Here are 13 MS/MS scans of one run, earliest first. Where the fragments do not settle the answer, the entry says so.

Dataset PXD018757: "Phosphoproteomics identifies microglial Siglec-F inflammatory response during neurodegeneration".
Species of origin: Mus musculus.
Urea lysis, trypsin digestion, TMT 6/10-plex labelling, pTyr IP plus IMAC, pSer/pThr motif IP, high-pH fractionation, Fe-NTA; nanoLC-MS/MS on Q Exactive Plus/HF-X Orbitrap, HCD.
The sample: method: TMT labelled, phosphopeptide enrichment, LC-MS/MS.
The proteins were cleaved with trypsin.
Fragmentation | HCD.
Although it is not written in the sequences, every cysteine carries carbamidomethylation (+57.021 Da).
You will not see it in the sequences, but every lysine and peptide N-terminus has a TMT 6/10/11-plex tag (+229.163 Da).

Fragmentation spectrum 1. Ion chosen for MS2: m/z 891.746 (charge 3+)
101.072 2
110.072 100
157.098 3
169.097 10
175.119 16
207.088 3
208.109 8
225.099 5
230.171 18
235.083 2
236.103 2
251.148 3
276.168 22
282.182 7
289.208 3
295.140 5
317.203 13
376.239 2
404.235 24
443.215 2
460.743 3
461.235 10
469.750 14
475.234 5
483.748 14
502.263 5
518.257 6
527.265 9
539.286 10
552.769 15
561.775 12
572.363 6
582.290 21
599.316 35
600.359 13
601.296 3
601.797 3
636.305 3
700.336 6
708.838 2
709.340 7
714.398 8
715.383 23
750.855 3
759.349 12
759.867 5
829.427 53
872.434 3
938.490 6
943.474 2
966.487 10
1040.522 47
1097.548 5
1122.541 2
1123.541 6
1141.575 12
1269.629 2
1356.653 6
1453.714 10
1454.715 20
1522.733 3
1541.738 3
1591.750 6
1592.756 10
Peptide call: SSPVN(+0.98)NHS(+79.97)SPSQTPALCPPETR
Probability correct: 45%
Other possibilities: SSPVNN(+0.98)HS(+79.97)SPSQTPALCPPETR (45%)
Annotation, taking the likeliest candidate: 175.12 [y1 +R] | 276.17 [y2 +T] | 502.26 [y4 +PE] | 599.32 [y5 +P] | 759.35 [y6 +C] | 872.43 [y7 +L] | 943.47 [y8 +A] | 1040.52 [y9 +P] | 1141.58 [y10 +T] | 1269.63 [y11 +Q] | 1356.65 [y12 +S] | 1453.71 [y13 +P] | 317.20 [b1 +S] | 404.24 [b2 +S] | 600.36 [b4 +PV] | 715.38 [b5 +N(+0.98)] | 829.43 [b6 +N] | 966.49 [b7 +H] | 483.75 [b7(2+)] | 582.29 [y5-NH3] | 1522.73 [y14-H2O] | 475.23 [b7-NH3(2+)] | 518.26 [b8-H3PO4(2+)] | 1122.54 [b9-H3PO4] | 561.78 [b9-H3PO4(2+)] | 289.21 [a1] | 376.24 [a2] | 572.36 [a4] | 938.49 [a7] | 169.10 [internal-PA] | 282.18 [internal-PAL] | 101.07 [immonium Q] | 110.07 [immonium H] | 230.17 [intact tag]

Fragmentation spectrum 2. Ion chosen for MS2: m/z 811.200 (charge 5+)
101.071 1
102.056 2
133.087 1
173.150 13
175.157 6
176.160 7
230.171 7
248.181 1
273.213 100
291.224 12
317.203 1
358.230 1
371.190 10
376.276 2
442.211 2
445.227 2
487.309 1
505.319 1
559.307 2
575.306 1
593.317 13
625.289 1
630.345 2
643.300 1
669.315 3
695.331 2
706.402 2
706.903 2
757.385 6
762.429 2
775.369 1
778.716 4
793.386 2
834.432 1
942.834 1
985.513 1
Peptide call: QSNAS(+79.97)SDVEVEEKETNVSKEDTDQEEK with an M+1 precursor
Probability correct: 15%
Other possibilities: QSNASS(+79.97)DVEVEEKETNVSKEDTDQEEK with an M+1 precursor (15%); QSNASSDVEVEEKETNVS(+79.97)KEDTDQEEK with an M+1 precursor (10%); QSNASSDVEVEEKET(+79.97)NVSKEDTDQEEK with an M+1 precursor (5%)
Annotation, taking the likeliest candidate: 376.28 [y1 +K] | 505.32 [y2 +E] | 762.43 [y4 +QE] | 358.23 [b1 +Q] | 559.31 [b3 +SN] | 630.35 [b4 +A] | 487.31 [y2-H2O] | 101.07 [immonium Q] | 102.06 [immonium E] | 230.17 [intact tag]

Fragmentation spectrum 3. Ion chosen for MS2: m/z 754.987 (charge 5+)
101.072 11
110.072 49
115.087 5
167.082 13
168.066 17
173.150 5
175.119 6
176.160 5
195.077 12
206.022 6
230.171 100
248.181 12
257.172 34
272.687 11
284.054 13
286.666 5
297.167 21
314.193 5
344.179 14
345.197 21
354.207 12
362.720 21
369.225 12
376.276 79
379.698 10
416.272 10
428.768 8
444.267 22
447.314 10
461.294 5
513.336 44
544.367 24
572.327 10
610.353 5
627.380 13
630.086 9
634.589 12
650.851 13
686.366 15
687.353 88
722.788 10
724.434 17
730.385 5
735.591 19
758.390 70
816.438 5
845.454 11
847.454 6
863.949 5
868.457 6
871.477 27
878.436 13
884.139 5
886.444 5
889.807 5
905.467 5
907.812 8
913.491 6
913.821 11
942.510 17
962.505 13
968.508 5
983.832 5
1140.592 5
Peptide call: DVQDAIAQS(+79.97)PEKEAKDYEM(+15.99)NPNHK with an M+1 precursor
Probability correct: 65%
Other possibilities: DVQDAIAQ(+0.98)S(+79.97)PEKEAKDYEM(+15.99)NPNHK (10%); DVQDAIAQS(+79.97)PEKEAKDYEM(+15.99)N(+0.98)PNHK (5%); DVQDAIAQSPEKEAKDY(+79.97)EM(+15.99)NPNHK with an M+1 precursor (5%)
Annotation, taking the likeliest candidate: 376.28 [y1 +K] | 513.34 [y2 +H] | 257.17 [y2(2+)] | 627.38 [y3 +N] | 314.19 [y3(2+)] | 724.43 [y4 +P] | 362.72 [y4(2+)] | 345.20 [b1 +D] | 444.27 [b2 +V] | 572.33 [b3 +Q] | 687.35 [b4 +D] | 758.39 [b5 +A] | 871.48 [b6 +I] | 942.51 [b7 +A] | 610.35 [y3-NH3] | 354.21 [y4-NH3(2+)] | 416.27 [a2] | 101.07 [immonium Q] | 110.07 [immonium H] | 230.17 [intact tag]

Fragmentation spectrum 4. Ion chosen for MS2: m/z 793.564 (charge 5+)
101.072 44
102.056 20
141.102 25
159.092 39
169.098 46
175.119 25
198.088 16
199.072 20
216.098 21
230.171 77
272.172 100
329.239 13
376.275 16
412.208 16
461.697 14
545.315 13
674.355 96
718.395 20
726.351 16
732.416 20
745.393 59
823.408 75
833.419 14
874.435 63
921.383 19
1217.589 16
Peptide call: VSEEAESQQWDTSKGDQVS(+79.97)QNGLPAEQGS(+79.97)PR with an M+1 precursor
Probability correct: 30%
Other possibilities: VSEEAESQQWDTS(+79.97)KGDQVSQNGLPAEQGS(+79.97)PR with an M+1 precursor (25%); VSEEAESQQWDT(+79.97)SKGDQVSQNGLPAEQGS(+79.97)PR with an M+1 precursor (15%); VSEEAESQQWDT(+79.97)SKGDQVSQN(+0.98)GLPAEQGS(+79.97)PR (15%)
Annotation, taking the likeliest candidate: 175.12 [y1 +R] | 272.17 [y2 +P] | 921.38 [y8] | 329.24 [b1 +V] | 545.32 [b3 +SE] | 674.36 [b4 +E] | 745.39 [b5 +A] | 874.44 [b6 +E] | 1217.59 [b9 +SQQ] | 726.35 [y7-H3PO4] | 823.41 [y8-H3PO4] | 412.21 [y8-H3PO4(2+)] | 141.10 [internal-PA-CO] | 169.10 [internal-PA] | 198.09 [internal-SQ-H2O] | 216.10 [internal-SQ] | 101.07 [immonium Q] | 102.06 [immonium E] | 159.09 [immonium W] | 230.17 [intact tag]

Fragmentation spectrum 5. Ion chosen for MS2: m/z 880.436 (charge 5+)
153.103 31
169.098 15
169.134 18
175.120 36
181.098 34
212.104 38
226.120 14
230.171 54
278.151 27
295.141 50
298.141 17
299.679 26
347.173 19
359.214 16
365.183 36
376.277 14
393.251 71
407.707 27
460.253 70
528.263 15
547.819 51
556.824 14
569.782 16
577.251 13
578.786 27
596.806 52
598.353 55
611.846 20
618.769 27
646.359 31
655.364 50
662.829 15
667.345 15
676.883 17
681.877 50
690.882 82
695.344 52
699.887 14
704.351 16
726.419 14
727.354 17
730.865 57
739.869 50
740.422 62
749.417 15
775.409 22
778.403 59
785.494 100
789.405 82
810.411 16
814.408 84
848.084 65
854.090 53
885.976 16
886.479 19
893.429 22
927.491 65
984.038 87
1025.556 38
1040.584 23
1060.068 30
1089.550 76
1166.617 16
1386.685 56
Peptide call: EKS(+79.97)PPDQSAVPNT(+79.97)PPST(+79.97)PVKLEEDLPQEPTSR
Probability correct: 60%
Other possibilities: EKS(+79.97)PPDQSAVPNTPPS(+79.97)T(+79.97)PVKLEEDLPQEPTSR (25%); EKS(+79.97)PPDQSAVPNT(+79.97)PPS(+79.97)TPVKLEEDLPQEPTSR (5%)
Annotation, taking the likeliest candidate: 175.12 [y1 +R] | 460.25 [y4 +PTS] | 814.41 [y7 +PQE] | 407.71 [y7(2+)] | 927.49 [y8 +L] | 885.98 [y13(2+)] | 984.04 [y15(2+) +PV] | 810.41 [y19(3+)] | 359.21 [b1 +E] | 596.81 [b6(2+)] | 704.35 [b8(2+) +QS] | 739.87 [b9(2+) +A] | 789.41 [b10(2+) +V] | 1025.56 [y16-H3PO4(2+)] | 785.49 [b3-H3PO4] | 393.25 [b3-H3PO4(2+)] | 547.82 [b6-H3PO4(2+)] | 611.85 [b7-H3PO4(2+)] | 655.36 [b8-H3PO4(2+)] | 695.34 [b8-H2O(2+)] | 690.88 [b9-H3PO4(2+)] | 730.87 [b9-H2O(2+)] | 740.42 [b10-H3PO4(2+)] | 212.10 [internal-PN] | 226.12 [internal-PQ] | 230.17 [intact tag] | 886.48 [y13(2+) iso1]

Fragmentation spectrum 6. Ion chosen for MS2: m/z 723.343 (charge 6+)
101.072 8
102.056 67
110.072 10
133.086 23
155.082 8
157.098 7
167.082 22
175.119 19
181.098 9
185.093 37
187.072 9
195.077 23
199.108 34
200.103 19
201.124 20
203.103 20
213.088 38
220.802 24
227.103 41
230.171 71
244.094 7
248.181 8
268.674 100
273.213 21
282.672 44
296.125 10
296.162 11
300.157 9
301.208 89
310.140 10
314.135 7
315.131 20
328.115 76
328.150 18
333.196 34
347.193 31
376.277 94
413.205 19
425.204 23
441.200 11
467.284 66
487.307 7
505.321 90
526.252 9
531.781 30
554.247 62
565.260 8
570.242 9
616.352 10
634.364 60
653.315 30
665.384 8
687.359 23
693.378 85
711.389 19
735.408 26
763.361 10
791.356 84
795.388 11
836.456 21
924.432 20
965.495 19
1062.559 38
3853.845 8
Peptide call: APS(+79.97)PEPPTEEVAAETNSTPDDLEAQDALSPETTEEK with an M+1 precursor
Probability correct: 75%
Other possibilities: APS(+79.97)PEPPTEEVAAETN(+0.98)STPDDLEAQDALSPETTEEK (10%)
Annotation, taking the likeliest candidate: 376.28 [y1 +K] | 505.32 [y2 +E] | 634.36 [y3 +E] | 735.41 [y4 +T] | 836.46 [y5 +T] | 965.50 [y6 +E] | 1062.56 [y7 +P] | 531.78 [y7(2+)] | 301.21 [b1 +A] | 565.26 [b3 +PS(+79.97)] | 791.36 [b5 +PE] | 487.31 [y2-H2O] | 616.35 [y3-H2O] | 467.28 [b3-H3PO4] | 693.38 [b5-H3PO4] | 273.21 [a1] | 763.36 [a5] | 296.13 [internal-TPD-H2O] | 296.16 [internal-PPT] | 300.16 [internal-EVA] | 310.14 [internal-PTE-H2O] | 314.14 [internal-TPD] | 315.13 [internal-AQD] | 328.12 [internal-PDD] | 328.15 [internal-PTE] | 425.20 [internal-EPPT] | 441.20 [internal-PDDL] | 554.25 [internal-PPTEE] | 570.24 [internal-PDDLE] | 653.32 [internal-PPTEEV] | 101.07 [immonium Q] | 102.06 [immonium E] | 230.17 [intact tag]

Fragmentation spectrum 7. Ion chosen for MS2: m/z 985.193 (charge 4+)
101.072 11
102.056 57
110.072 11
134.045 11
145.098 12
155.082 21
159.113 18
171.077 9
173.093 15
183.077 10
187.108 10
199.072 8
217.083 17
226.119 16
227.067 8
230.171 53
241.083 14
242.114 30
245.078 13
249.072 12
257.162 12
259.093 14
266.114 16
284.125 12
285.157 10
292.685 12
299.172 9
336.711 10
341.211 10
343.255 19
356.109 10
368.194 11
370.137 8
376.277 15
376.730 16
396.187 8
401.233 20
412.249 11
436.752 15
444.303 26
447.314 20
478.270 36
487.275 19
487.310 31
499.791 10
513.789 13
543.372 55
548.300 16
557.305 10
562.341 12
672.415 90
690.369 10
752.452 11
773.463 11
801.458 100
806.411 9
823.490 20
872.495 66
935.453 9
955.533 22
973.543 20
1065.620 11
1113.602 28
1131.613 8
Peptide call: ITVEEALAHPY(+79.97)LEQYYDPTDEPVAEEPFTFD
Probability correct: 25%
Other possibilities: ITVEEALAHPYLEQYY(+79.97)DPTDEPVAEEPFTFD (15%); ITVEEALAHPYLEQY(+79.97)YDPTDEPVAEEPFTFD (15%)
Annotation, taking the likeliest candidate: 134.05 [y1 +D] | 343.26 [b1 +I] | 444.30 [b2 +T] | 543.37 [b3 +V] | 672.42 [b4 +E] | 801.46 [b5 +E] | 872.50 [b6 +A] | 773.46 [a5] | 101.07 [immonium Q] | 102.06 [immonium E] | 110.07 [immonium H] | 230.17 [intact tag]

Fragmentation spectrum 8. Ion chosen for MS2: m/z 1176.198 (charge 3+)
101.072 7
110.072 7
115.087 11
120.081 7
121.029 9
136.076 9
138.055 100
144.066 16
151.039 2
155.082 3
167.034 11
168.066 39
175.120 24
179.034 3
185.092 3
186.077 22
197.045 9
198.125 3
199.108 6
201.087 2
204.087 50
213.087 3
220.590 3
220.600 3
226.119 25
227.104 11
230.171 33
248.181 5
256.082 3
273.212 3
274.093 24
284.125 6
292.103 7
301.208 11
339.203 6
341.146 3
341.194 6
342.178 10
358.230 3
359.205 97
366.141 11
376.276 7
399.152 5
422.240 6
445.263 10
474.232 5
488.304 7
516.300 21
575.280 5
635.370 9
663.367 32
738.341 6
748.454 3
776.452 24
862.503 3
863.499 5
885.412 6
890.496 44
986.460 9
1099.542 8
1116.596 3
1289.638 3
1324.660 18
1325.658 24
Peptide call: AGSAFLNPEGDS(+79.97)STEAENDPQLTFYTDPSR with an M+1 precursor
Probability correct: 40%
Other possibilities: AGSAFLNPEGDSS(+79.97)TEAENDPQLTFYTDPSR with an M+1 precursor (25%); AGSAFLNPEGDSST(+79.97)EAENDPQLTFYTDPSR with an M+1 precursor (25%)
Annotation, taking the likeliest candidate: 175.12 [y1 +R] | 359.21 [y3 +PS] | 474.23 [y4 +D] | 575.28 [y5 +T] | 738.34 [y6 +Y] | 885.41 [y7 +F] | 986.46 [y8 +T] | 1099.54 [y9 +L] | 1324.66 [y11 +PQ] | 301.21 [b1 +A] | 358.23 [b2 +G] | 445.26 [b3 +S] | 516.30 [b4 +A] | 663.37 [b5 +F] | 776.45 [b6 +L] | 890.50 [b7 +N] | 1116.60 [b9 +PE] | 341.19 [y3-H2O] | 342.18 [y3-NH3] | 273.21 [a1] | 488.30 [a4] | 635.37 [a5] | 748.45 [a6] | 862.50 [a7] | 185.09 [internal-PS] | 198.13 [internal-PQ-CO] | 199.11 [internal-PE-CO] | 201.09 [internal-EA] | 213.09 [internal-DP] | 226.12 [internal-PQ] | 227.10 [internal-PE] | 284.13 [internal-PEG] | 339.20 [internal-PQL] | 341.15 [internal-NPE] | 399.15 [internal-PEGD] | 101.07 [immonium Q] | 120.08 [immonium F] | 136.08 [immonium Y] | 230.17 [intact tag] | 863.50 [a7 iso1] | 1325.66 [y11 iso1]

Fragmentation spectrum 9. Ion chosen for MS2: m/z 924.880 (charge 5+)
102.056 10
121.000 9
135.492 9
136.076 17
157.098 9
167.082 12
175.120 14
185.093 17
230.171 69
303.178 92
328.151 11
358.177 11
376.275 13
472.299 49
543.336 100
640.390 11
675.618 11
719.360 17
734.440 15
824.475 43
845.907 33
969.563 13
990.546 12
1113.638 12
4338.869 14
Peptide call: LEAPPSPSLGSGLGSKPLPPYPTEPSS(+79.97)PERSPPSPATDQR with an M+1 precursor
Probability correct: 45%
Other possibilities: LEAPPSPSLGSGLGSKPLPPYPTEPS(+79.97)SPERSPPSPATDQR with an M+1 precursor (10%)
Annotation, taking the likeliest candidate: 175.12 [y1 +R] | 303.18 [y2 +Q] | 719.36 [y13(2+)] | 472.30 [b2 +LE] | 543.34 [b3 +A] | 640.39 [b4 +P] | 824.48 [b6 +PS] | 845.91 [y16-H3PO4(2+)] | 990.55 [b8-H2O] | 157.10 [internal-PS-CO] | 167.08 [internal-PS-H2O] | 185.09 [internal-PS] | 328.15 [internal-PTE] | 358.18 [internal-PPY] | 102.06 [immonium E] | 136.08 [immonium Y] | 230.17 [intact tag]

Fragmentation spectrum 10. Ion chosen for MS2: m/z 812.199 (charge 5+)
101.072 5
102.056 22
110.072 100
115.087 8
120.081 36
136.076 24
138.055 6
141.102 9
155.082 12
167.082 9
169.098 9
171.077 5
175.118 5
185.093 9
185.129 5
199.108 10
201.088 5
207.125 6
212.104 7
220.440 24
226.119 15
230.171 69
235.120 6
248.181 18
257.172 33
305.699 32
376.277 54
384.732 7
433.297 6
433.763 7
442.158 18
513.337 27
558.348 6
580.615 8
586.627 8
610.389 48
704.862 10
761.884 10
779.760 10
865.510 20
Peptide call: FRT(+79.97)PSELHNDNFSLSTIAEGSHPNDDPSAPHK with an M+1 precursor
Probability correct: 35%
Other possibilities: FRTPS(+79.97)ELHNDNFSLSTIAEGSHPNDDPSAPHK with an M+1 precursor (20%)
Annotation, taking the likeliest candidate: 376.28 [y1 +K] | 513.34 [y2 +H] | 257.17 [y2(2+)] | 610.39 [y3 +P] | 305.70 [y3(2+)] | 384.73 [y5(2+) +SA] | 865.51 [y6 +P] | 704.86 [b10-H3PO4(2+)] | 761.88 [b11-H3PO4(2+)] | 141.10 [internal-AP-CO] | 167.08 [internal-PS-H2O] | 169.10 [internal-AP] | 185.09 [internal-PS] | 185.13 [internal-IA] | 201.09 [internal-AE] | 207.13 [internal-HP-CO] | 212.10 [internal-PN] | 235.12 [internal-HP] | 442.16 [internal-PNDD] | 102.06 [immonium E] | 110.07 [immonium H] | 120.08 [immonium F] | 230.17 [intact tag]

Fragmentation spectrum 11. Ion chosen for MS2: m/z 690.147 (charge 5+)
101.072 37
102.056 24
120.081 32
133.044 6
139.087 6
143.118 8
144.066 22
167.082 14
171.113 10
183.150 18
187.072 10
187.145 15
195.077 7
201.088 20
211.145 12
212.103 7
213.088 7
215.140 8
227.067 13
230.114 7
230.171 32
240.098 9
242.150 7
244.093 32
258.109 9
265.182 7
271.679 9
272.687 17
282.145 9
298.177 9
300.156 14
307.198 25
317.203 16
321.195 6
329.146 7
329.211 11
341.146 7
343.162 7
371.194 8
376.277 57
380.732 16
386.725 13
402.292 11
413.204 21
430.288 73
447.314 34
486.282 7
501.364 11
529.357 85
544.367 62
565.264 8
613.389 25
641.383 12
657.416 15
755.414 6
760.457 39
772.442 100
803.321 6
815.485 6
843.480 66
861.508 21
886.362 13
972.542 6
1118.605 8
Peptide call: SLVQDAPLSDCTETIEGLAEQTFS(+79.97)PAK with an M+1 precursor
Probability correct: 99%
Annotation: 376.28 [y1 +K] | 447.31 [y2 +A] | 544.37 [y3 +P] | 272.69 [y3(2+)] | 317.20 [b1 +S] | 430.29 [b2 +L] | 529.36 [b3 +V] | 657.42 [b4 +Q] | 772.44 [b5 +D] | 843.48 [b6 +A] | 613.39 [y4-H3PO4] | 307.20 [y4-H3PO4(2+)] | 760.46 [y5-H3PO4] | 380.73 [y5-H3PO4(2+)] | 861.51 [y6-H3PO4] | 1118.61 [y8-H3PO4] | 755.41 [b5-NH3] | 402.29 [a2] | 501.36 [a3] | 815.49 [a6] | 143.12 [internal-GL-CO] | 171.11 [internal-GL] | 183.15 [internal-PL-CO] | 187.07 [internal-DA] | 187.15 [internal-TI-CO] | 201.09 [internal-AE] | 211.15 [internal-PL] | 212.10 [internal-QT-H2O] | 215.14 [internal-TI] | 230.11 [internal-QT] | 240.10 [internal-EQ-H2O] | 242.15 [internal-GLA] | 244.09 [internal-QD] | 258.11 [internal-EQ] | 282.15 [internal-IEG-H2O] | 298.18 [internal-PLS] | 300.16 [internal-IEG] | 329.15 [internal-AEQ] | 343.16 [internal-VQD] | 371.19 [internal-EGLA] | 413.20 [internal-PLSD] | 101.07 [immonium Q] | 102.06 [immonium E] | 120.08 [immonium F] | 133.04 [immonium C(cam)] | 230.17 [intact tag]

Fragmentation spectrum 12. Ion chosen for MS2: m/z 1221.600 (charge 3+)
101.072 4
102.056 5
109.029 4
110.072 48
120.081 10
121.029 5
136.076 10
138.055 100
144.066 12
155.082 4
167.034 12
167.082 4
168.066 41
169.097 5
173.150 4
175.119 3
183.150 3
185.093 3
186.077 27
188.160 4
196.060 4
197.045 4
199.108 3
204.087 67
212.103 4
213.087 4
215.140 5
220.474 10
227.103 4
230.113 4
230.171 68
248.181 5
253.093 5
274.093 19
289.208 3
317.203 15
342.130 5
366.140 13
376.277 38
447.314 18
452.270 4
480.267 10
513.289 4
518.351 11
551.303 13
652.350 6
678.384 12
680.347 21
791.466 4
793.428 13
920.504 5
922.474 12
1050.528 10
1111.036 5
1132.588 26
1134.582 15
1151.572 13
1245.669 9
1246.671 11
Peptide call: SYAEIEQTITLDHSEGFS(+79.97)VLPDELCAAK with an M+1 precursor
Probability correct: 40%
Other possibilities: SYAEIEQTITLDHS(+79.97)EGFSVLPDELCAAK with an M+1 precursor (35%); SYAEIEQTIT(+79.97)LDHSEGFSVLPDELCAAK with an M+1 precursor (20%)
Annotation, taking the likeliest candidate: 376.28 [y1 +K] | 447.31 [y2 +A] | 518.35 [y3 +A] | 678.38 [y4 +C] | 791.47 [y5 +L] | 920.50 [y6 +E] | 1132.59 [y8 +PD] | 1245.67 [y9 +L] | 317.20 [b1 +S] | 480.27 [b2 +Y] | 551.30 [b3 +A] | 680.35 [b4 +E] | 793.43 [b5 +I] | 922.47 [b6 +E] | 1050.53 [b7 +Q] | 1151.57 [b8 +T] | 289.21 [a1] | 452.27 [a2] | 652.35 [a4] | 342.13 [internal-PDE] | 101.07 [immonium Q] | 102.06 [immonium E] | 110.07 [immonium H] | 120.08 [immonium F] | 136.08 [immonium Y] | 230.17 [intact tag] | 1246.67 [y9 iso1]

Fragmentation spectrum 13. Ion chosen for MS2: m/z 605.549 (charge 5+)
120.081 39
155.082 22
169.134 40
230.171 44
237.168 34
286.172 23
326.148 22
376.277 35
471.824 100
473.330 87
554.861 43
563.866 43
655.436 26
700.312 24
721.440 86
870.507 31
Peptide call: IEKLPSISDLDSIFGPVLS(+79.97)PK with an M+1 precursor
Probability correct: 90%
Annotation: 376.28 [y1 +K] | 473.33 [y2 +P] | 237.17 [y2(2+)] | 471.82 [b4(2+)] | 563.87 [b6(2+) +PS] | 721.44 [b9(2+) +ISD] | 655.44 [y4-H3PO4] | 554.86 [b6-H2O(2+)] | 155.08 [internal-GP] | 120.08 [immonium F] | 230.17 [intact tag]